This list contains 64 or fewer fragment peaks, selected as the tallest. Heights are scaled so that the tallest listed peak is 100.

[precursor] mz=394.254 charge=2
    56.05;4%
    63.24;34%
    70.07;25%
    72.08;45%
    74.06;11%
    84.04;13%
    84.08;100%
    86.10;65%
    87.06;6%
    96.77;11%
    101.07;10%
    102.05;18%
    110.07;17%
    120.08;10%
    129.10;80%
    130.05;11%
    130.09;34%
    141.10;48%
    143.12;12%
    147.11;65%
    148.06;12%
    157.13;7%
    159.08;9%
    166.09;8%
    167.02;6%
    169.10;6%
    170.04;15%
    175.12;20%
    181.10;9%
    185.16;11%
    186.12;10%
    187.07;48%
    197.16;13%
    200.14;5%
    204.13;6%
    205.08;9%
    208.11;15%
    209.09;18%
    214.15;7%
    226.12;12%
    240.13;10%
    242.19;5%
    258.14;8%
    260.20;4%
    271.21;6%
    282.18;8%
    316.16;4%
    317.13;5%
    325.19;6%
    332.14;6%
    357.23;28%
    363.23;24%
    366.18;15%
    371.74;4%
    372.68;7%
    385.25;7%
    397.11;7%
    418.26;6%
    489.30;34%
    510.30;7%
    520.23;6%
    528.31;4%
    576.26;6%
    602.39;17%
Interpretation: K(cam)IAGTLK
Conf.: possible
Other contenders: (cam)-KIAGTLK [possible]
Measured neutral mass: 786.493 Da
Peak identities for the first candidate: immonium T 74.06 | immonium K-NH3 84.08 | immonium L/I 86.10 | y1-H2O 129.10 | y1-NH3 130.09 | y1 147.11 | y2-H2O 242.19 | y2 260.20 | a2 271.21 | b2-NH3 282.18 | precursor-H2O^2+ 385.25 | y4 418.26 | y5 489.30 | b5-H2O 510.30 | b5 528.31 | y6 602.39

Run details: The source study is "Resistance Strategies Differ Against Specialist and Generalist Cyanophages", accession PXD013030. Recorded for this sample: organism: Synechococcus; treatment: cyanophage infection. Proteins were proteolysed with trypsin. The measurements used Q Exactive as the mass spectrometer and HCD for fragmentation.